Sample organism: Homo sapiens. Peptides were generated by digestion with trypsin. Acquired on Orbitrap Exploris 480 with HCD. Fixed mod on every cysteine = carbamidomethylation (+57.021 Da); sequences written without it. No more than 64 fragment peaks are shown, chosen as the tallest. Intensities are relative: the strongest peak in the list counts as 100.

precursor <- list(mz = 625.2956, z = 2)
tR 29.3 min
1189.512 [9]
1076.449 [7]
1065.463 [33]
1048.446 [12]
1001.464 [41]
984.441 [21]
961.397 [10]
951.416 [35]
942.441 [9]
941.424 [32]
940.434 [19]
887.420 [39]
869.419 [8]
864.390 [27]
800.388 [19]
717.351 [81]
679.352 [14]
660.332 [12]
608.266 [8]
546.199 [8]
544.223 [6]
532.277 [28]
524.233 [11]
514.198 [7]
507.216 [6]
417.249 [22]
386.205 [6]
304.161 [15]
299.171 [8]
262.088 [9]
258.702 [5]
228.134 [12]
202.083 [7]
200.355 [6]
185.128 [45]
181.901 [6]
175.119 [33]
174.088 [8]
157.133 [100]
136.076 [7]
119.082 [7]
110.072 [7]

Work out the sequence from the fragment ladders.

Precursor at m/z 625.2956 and 2+, hence neutral mass 1248.577 Da.

Take water plus a proton (19.018) as the start and read the y series from the C-terminus:
y1 175.119: +156.101 = R
y2 304.161: +129.042 = E
y3 417.249: +113.088 = L/I
y4 532.277: +115.028 = D
y5 660.332: +128.055 = Q
y6 717.351: +57.019 = G
y7 864.390: +147.039 = M(+15.99)
y8 951.416: +87.026 = S
y9 1065.463: +114.047 = N
Last y ion to whole peptide (MH+): 184.12 = a gap that fits A + L/I (order open)

Take a proton (1.007) as the start and read the b series from the N-terminus:
b2 185.128: +184.121 = a gap that fits A + L/I (order open)
b3 299.171: +114.043 = N
b4 386.205: +87.034 = S

Result: [gap 184.121]NSM(ox)GQDLER, incomplete where a mass is shown. L stands for leucine or isoleucine, which have the same mass.

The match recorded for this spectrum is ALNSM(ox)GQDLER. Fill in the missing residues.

The gap of 184.121 is AL, calculated 184.121.
Calculated mass 1248.577 Da; observed 1248.577 Da.

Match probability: 0.99
Peak labels:
a2	157.13
y6	717.35
b2	185.13
y9-CH4SO	1001.46
y8-CH4SO	887.42
y8	951.42
y9	1065.46
y1	175.12
y4	532.28
y7	864.39
y3	417.25
y7-CH4SO	800.39
y2	304.16
y9-NH3	1048.45
int. LN	228.13
y5	660.33
y9-H2O^2+	524.23
b3	299.17
int. NS-CO	174.09
int. NS	202.08
b4	386.21